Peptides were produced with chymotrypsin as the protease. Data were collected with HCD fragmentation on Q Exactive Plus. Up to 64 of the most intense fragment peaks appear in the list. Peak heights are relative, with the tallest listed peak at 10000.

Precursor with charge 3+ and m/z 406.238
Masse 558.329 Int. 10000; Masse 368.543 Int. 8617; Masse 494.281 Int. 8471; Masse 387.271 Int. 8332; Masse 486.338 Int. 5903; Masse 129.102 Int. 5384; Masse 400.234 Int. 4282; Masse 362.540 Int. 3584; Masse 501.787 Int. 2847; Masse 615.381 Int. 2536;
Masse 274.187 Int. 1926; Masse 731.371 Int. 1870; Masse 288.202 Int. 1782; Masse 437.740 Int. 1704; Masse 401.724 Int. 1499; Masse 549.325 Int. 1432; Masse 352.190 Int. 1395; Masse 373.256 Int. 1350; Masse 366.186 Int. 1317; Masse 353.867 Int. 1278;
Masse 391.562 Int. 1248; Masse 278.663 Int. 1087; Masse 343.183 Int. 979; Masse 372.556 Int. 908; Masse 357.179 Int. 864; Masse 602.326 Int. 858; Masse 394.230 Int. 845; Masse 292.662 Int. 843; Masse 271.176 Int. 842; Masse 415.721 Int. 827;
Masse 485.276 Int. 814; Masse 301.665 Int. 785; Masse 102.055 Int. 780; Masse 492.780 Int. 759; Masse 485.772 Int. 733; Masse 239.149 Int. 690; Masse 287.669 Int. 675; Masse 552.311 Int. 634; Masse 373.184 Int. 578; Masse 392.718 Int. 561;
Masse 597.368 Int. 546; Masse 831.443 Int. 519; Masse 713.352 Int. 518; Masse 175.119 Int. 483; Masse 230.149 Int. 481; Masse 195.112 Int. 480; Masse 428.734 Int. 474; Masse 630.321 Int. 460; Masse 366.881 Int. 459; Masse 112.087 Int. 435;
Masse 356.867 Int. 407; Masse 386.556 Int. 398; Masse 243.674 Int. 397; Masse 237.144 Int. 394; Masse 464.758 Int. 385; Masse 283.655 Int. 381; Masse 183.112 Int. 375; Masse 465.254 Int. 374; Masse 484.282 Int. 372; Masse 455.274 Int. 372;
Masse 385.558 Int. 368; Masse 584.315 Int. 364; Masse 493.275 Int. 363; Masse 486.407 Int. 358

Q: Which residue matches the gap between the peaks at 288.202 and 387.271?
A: Subtraction gives 99.069, which matches the residue mass of valine (V) (99.068).

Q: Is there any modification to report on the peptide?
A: None.

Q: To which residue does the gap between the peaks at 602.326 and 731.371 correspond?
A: The gap comes to 129.045. The residue that fits is glutamate (E), residue mass 129.043.

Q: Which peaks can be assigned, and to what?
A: 288.20 [y2 +RL], 387.27 [y3 +V], 486.34 [y4 +V], 243.67 [y4 2+], 615.38 [y5 +E], 494.28 [y8 2+ +RSE], 558.33 [y9 2+ +K], 372.56 [y9 3+], 230.15 [b2 +TK], 237.14 [b4 2+ +RS], 602.33 [b5 +E], 301.67 [b5 2+], 731.37 [b6 +E], 366.19 [b6 2+], 415.72 [b7 2+ +V], 465.25 [b8 2+ +V], 271.18 [y2-NH3], 597.37 [y5-H2O], 485.28 [y8-H2O 2+], 485.77 [y8-NH3 2+], 549.33 [y9-H2O 2+], 455.27 [b4-H2O], 584.32 [b5-H2O], 292.66 [b5-H2O 2+], 713.35 [b6-H2O], 357.18 [b6-H2O 2+], 400.23 [precursor-H2O 3+], 373.18 [RSE internal], 102.06 [immonium E], 112.09 [immonium R-NH3]

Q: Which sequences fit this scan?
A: TKRSEEVVRL (prob. 99%)